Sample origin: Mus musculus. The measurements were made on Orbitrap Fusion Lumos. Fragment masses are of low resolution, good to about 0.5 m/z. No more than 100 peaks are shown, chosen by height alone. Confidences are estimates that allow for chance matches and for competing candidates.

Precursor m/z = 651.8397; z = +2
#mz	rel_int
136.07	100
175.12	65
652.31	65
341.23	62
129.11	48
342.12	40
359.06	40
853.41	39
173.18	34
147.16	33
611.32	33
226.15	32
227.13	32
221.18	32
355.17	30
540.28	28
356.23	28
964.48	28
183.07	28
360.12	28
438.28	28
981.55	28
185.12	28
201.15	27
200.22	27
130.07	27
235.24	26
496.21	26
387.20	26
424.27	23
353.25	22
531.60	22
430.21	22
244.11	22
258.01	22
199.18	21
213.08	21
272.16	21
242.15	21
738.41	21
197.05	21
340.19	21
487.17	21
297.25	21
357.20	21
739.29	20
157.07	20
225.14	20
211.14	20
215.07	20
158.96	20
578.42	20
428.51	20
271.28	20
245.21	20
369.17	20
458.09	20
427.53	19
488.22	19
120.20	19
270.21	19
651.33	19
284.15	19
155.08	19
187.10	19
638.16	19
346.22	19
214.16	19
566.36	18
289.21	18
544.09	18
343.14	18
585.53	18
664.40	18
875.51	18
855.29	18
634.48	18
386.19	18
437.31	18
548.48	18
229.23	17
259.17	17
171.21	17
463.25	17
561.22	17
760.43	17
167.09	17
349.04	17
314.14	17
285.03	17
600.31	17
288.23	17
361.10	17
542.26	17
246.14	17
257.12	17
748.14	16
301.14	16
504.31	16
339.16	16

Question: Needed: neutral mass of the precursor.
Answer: 1301.665 Da, the result of (m/z minus 1.00728) times 2.

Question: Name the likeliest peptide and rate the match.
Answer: (-17.03)-QLPQDSYTVLR
Conf.: firm, 99%

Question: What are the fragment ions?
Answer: 136.07 = imm. Y, 157.07 = y1-H2O, 175.12 = y1, 197.05 = a2, 225.14 = b2, 270.21 = y2-H2O, 288.23 = y2, 387.20 = y3, 738.41 = y6, 853.41 = y7, 981.55 = y8

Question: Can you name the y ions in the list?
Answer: y1, y2, y3, y6, y7 and y8.

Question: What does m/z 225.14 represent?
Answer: Peak at m/z 225.14, assigned b2: the first 2 residues (QL), charge 1+.